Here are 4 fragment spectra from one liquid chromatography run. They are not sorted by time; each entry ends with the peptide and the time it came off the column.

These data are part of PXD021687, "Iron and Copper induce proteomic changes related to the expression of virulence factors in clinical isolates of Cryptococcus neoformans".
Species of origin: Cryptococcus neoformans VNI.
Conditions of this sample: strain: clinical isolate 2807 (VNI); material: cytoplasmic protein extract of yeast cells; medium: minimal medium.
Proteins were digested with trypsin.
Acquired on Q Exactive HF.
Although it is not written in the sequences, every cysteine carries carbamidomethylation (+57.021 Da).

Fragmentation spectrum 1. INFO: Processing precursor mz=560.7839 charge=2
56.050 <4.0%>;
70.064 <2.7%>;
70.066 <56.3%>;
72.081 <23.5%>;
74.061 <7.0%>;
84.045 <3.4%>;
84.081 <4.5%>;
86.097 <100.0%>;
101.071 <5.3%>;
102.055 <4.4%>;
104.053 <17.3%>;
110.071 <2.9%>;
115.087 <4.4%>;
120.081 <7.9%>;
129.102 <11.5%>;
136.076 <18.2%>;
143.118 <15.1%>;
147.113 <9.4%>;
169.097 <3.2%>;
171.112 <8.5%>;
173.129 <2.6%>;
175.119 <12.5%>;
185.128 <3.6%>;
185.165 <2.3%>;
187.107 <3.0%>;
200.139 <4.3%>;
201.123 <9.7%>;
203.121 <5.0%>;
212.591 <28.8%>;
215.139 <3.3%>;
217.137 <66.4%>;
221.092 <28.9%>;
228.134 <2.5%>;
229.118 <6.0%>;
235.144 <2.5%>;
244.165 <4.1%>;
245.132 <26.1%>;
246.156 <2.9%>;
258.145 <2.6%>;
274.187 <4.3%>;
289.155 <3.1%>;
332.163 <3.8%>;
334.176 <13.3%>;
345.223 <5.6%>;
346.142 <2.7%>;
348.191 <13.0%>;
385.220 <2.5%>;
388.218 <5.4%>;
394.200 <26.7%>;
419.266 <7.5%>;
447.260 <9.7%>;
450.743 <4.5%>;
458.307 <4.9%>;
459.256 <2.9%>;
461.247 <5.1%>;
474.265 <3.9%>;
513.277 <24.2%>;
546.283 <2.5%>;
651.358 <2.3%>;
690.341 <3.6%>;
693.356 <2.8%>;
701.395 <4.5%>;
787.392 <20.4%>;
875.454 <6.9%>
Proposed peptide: YGLPSEEAVR - almost certain
Explained peaks:
56.050 <4.0%> unassigned;
70.064 <2.7%> unassigned;
70.066 <56.3%> Imm-P;
72.081 <23.5%> Imm-V;
74.061 <7.0%> unassigned;
84.045 <3.4%> Imm-E-H2O;
84.081 <4.5%> unassigned;
86.097 <100.0%> Imm-L/I;
101.071 <5.3%> unassigned;
102.055 <4.4%> Imm-E;
104.053 <17.3%> unassigned;
110.071 <2.9%> unassigned;
115.087 <4.4%> unassigned;
120.081 <7.9%> unassigned;
129.102 <11.5%> unassigned;
136.076 <18.2%> Imm-Y;
143.118 <15.1%> internal-GL-CO;
147.113 <9.4%> unassigned;
169.097 <3.2%> unassigned;
171.112 <8.5%> internal-GL;
173.129 <2.6%> unassigned;
175.119 <12.5%> y1;
185.128 <3.6%> unassigned;
185.165 <2.3%> unassigned;
187.107 <3.0%> unassigned;
200.139 <4.3%> unassigned;
201.123 <9.7%> unassigned;
203.121 <5.0%> unassigned;
212.591 <28.8%> unassigned;
215.139 <3.3%> unassigned;
217.137 <66.4%> unassigned;
221.092 <28.9%> b2;
228.134 <2.5%> unassigned;
229.118 <6.0%> unassigned;
235.144 <2.5%> unassigned;
244.165 <4.1%> unassigned;
245.132 <26.1%> unassigned;
246.156 <2.9%> unassigned;
258.145 <2.6%> unassigned;
274.187 <4.3%> y2;
289.155 <3.1%> unassigned;
332.163 <3.8%> unassigned;
334.176 <13.3%> b3;
345.223 <5.6%> y3;
346.142 <2.7%> unassigned;
348.191 <13.0%> unassigned;
385.220 <2.5%> unassigned;
388.218 <5.4%> unassigned;
394.200 <26.7%> y7 2+;
419.266 <7.5%> unassigned;
447.260 <9.7%> unassigned;
450.743 <4.5%> y8 2+;
458.307 <4.9%> unassigned;
459.256 <2.9%> unassigned;
461.247 <5.1%> unassigned;
474.265 <3.9%> y4;
513.277 <24.2%> unassigned;
546.283 <2.5%> unassigned;
651.358 <2.3%> unassigned;
690.341 <3.6%> y6;
693.356 <2.8%> unassigned;
701.395 <4.5%> unassigned;
787.392 <20.4%> y7;
875.454 <6.9%> unassigned
Probable second peptide in the scan: MLSSNELAVR (2+), giving 245.132 is b2; 332.163 is b3; 458.307 is y4; 701.395 is y6; 875.454 is y8
Retention time: 54.0 min

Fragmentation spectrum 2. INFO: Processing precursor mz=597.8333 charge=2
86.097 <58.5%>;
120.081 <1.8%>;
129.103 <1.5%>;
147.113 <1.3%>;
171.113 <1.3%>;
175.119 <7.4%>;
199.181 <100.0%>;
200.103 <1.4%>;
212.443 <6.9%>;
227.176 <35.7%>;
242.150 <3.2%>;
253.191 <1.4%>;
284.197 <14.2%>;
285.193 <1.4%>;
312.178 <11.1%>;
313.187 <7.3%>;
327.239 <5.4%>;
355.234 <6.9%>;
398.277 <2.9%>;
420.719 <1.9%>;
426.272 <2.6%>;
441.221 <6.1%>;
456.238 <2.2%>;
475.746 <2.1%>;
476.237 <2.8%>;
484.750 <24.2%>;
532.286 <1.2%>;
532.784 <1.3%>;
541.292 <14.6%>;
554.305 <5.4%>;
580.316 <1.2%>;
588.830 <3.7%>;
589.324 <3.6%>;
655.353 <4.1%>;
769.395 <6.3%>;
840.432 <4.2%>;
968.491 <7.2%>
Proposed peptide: IIGAANTLEHR - almost certain
Explained peaks:
86.097 <58.5%> Imm-L/I;
120.081 <1.8%> unassigned;
129.103 <1.5%> unassigned;
147.113 <1.3%> unassigned;
171.113 <1.3%> internal-IG;
175.119 <7.4%> y1;
199.181 <100.0%> a2;
200.103 <1.4%> internal-GAA;
212.443 <6.9%> unassigned;
227.176 <35.7%> b2;
242.150 <3.2%> internal-IGA;
253.191 <1.4%> unassigned;
284.197 <14.2%> b3;
285.193 <1.4%> unassigned;
312.178 <11.1%> y2;
313.187 <7.3%> internal-IGAA;
327.239 <5.4%> a4;
355.234 <6.9%> b4;
398.277 <2.9%> a5;
420.719 <1.9%> y7 2+;
426.272 <2.6%> b5;
441.221 <6.1%> y3;
456.238 <2.2%> y8 2+;
475.746 <2.1%> y9-H2O 2+;
476.237 <2.8%> y9-NH3 2+;
484.750 <24.2%> y9 2+;
532.286 <1.2%> y10-H2O 2+;
532.784 <1.3%> y10-NH3 2+;
541.292 <14.6%> y10 2+;
554.305 <5.4%> y4;
580.316 <1.2%> unassigned;
588.830 <3.7%> precursor-H2O 2+;
589.324 <3.6%> precursor-NH3 2+;
655.353 <4.1%> y5;
769.395 <6.3%> y6;
840.432 <4.2%> y7;
968.491 <7.2%> y9
Retention time: 36.0 min

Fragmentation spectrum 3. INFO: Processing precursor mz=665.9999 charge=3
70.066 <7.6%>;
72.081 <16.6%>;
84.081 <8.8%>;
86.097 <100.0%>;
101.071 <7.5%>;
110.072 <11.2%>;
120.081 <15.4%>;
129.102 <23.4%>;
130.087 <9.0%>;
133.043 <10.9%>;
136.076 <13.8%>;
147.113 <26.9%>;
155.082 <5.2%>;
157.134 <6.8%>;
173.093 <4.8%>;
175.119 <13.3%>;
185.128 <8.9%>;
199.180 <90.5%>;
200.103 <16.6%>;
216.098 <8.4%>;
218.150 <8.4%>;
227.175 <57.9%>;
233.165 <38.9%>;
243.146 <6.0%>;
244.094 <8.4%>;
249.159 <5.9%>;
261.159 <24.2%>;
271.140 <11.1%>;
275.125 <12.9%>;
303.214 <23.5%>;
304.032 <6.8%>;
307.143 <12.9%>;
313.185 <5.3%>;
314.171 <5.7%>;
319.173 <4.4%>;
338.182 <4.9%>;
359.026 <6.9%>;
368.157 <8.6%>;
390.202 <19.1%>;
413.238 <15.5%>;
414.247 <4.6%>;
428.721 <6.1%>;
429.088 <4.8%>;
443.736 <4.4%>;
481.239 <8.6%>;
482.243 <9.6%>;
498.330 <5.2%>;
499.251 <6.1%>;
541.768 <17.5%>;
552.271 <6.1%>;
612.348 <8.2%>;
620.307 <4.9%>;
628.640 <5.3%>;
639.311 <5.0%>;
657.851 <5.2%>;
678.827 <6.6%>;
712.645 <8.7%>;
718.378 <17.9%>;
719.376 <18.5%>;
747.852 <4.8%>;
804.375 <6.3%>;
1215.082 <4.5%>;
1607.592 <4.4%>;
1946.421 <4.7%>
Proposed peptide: LFELHHHPEHVELACK - almost certain
Explained peaks:
70.066 <7.6%> Imm-P;
72.081 <16.6%> Imm-V;
84.081 <8.8%> Imm-K-NH3;
86.097 <100.0%> Imm-L/I;
101.071 <7.5%> unassigned;
110.072 <11.2%> Imm-H;
120.081 <15.4%> Imm-F;
129.102 <23.4%> y1-H2O;
130.087 <9.0%> y1-NH3;
133.043 <10.9%> Imm-C(cam);
136.076 <13.8%> unassigned;
147.113 <26.9%> y1;
155.082 <5.2%> unassigned;
157.134 <6.8%> unassigned;
173.093 <4.8%> unassigned;
175.119 <13.3%> unassigned;
185.128 <8.9%> unassigned;
199.180 <90.5%> unassigned;
200.103 <16.6%> unassigned;
216.098 <8.4%> unassigned;
218.150 <8.4%> unassigned;
227.175 <57.9%> unassigned;
233.165 <38.9%> a2;
243.146 <6.0%> b2-H2O;
244.094 <8.4%> unassigned;
249.159 <5.9%> unassigned;
261.159 <24.2%> b2;
271.140 <11.1%> unassigned;
275.125 <12.9%> unassigned;
303.214 <23.5%> unassigned;
304.032 <6.8%> unassigned;
307.143 <12.9%> y2;
313.185 <5.3%> unassigned;
314.171 <5.7%> internal-ELA;
319.173 <4.4%> unassigned;
338.182 <4.9%> unassigned;
359.026 <6.9%> unassigned;
368.157 <8.6%> unassigned;
390.202 <19.1%> b3;
413.238 <15.5%> internal-VELA;
414.247 <4.6%> unassigned;
428.721 <6.1%> y7 2+;
429.088 <4.8%> unassigned;
443.736 <4.4%> unassigned;
481.239 <8.6%> unassigned;
482.243 <9.6%> unassigned;
498.330 <5.2%> unassigned;
499.251 <6.1%> unassigned;
541.768 <17.5%> y9 2+;
552.271 <6.1%> unassigned;
612.348 <8.2%> unassigned;
620.307 <4.9%> y5;
628.640 <5.3%> unassigned;
639.311 <5.0%> b10 2+;
657.851 <5.2%> unassigned;
678.827 <6.6%> y11 2+;
712.645 <8.7%> unassigned;
718.378 <17.9%> unassigned;
719.376 <18.5%> y6;
747.852 <4.8%> unassigned;
804.375 <6.3%> unassigned;
1215.082 <4.5%> unassigned;
1607.592 <4.4%> unassigned;
1946.421 <4.7%> unassigned
Retention time: 51.7 min

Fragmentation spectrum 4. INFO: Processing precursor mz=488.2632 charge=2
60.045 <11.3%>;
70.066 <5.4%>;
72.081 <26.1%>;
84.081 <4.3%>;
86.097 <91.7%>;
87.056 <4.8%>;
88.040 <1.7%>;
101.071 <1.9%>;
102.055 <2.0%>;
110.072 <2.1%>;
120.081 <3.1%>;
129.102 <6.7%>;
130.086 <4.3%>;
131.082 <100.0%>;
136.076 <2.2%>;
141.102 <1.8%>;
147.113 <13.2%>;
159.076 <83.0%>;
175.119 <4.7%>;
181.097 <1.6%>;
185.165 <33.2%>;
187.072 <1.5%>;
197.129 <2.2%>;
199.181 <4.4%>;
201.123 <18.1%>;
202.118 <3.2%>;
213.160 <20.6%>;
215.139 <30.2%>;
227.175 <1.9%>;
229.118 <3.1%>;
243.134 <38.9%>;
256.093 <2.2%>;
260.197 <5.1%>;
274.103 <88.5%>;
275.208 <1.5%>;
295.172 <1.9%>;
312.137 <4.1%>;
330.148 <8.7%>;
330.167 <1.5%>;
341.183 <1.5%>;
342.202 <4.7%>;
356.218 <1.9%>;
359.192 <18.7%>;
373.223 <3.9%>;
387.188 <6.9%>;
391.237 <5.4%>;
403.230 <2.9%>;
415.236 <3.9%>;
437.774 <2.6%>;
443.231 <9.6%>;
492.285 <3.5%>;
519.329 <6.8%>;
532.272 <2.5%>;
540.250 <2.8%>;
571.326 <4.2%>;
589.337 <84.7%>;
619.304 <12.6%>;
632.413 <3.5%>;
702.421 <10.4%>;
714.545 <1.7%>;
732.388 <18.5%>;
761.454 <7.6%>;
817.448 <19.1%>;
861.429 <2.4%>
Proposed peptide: SADIPTMIK - almost certain
Explained peaks:
60.045 <11.3%> a1;
70.066 <5.4%> Imm-P;
72.081 <26.1%> unassigned;
84.081 <4.3%> Imm-K-NH3;
86.097 <91.7%> Imm-L/I;
87.056 <4.8%> unassigned;
88.040 <1.7%> Imm-D;
101.071 <1.9%> unassigned;
102.055 <2.0%> unassigned;
110.072 <2.1%> unassigned;
120.081 <3.1%> unassigned;
129.102 <6.7%> y1-H2O;
130.086 <4.3%> y1-NH3;
131.082 <100.0%> a2;
136.076 <2.2%> unassigned;
141.102 <1.8%> unassigned;
147.113 <13.2%> y1;
159.076 <83.0%> b2;
175.119 <4.7%> unassigned;
181.097 <1.6%> unassigned;
185.165 <33.2%> unassigned;
187.072 <1.5%> internal-AD;
197.129 <2.2%> unassigned;
199.181 <4.4%> unassigned;
201.123 <18.1%> internal-DI-CO;
202.118 <3.2%> unassigned;
213.160 <20.6%> unassigned;
215.139 <30.2%> unassigned;
227.175 <1.9%> unassigned;
229.118 <3.1%> internal-DI;
243.134 <38.9%> unassigned;
256.093 <2.2%> b3-H2O;
260.197 <5.1%> y2;
274.103 <88.5%> b3;
275.208 <1.5%> unassigned;
295.172 <1.9%> y5 2+;
312.137 <4.1%> internal-PTM-H2O;
330.148 <8.7%> internal-PTM;
330.167 <1.5%> unassigned;
341.183 <1.5%> unassigned;
342.202 <4.7%> unassigned;
356.218 <1.9%> unassigned;
359.192 <18.7%> a4;
373.223 <3.9%> y3-H2O;
387.188 <6.9%> b4;
391.237 <5.4%> y3;
403.230 <2.9%> unassigned;
415.236 <3.9%> unassigned;
437.774 <2.6%> unassigned;
443.231 <9.6%> internal-IPTM;
492.285 <3.5%> y4;
519.329 <6.8%> unassigned;
532.272 <2.5%> unassigned;
540.250 <2.8%> unassigned;
571.326 <4.2%> y5-H2O;
589.337 <84.7%> y5;
619.304 <12.6%> unassigned;
632.413 <3.5%> unassigned;
702.421 <10.4%> y6;
714.545 <1.7%> unassigned;
732.388 <18.5%> unassigned;
761.454 <7.6%> unassigned;
817.448 <19.1%> y7;
861.429 <2.4%> unassigned
Retention time: 59.8 min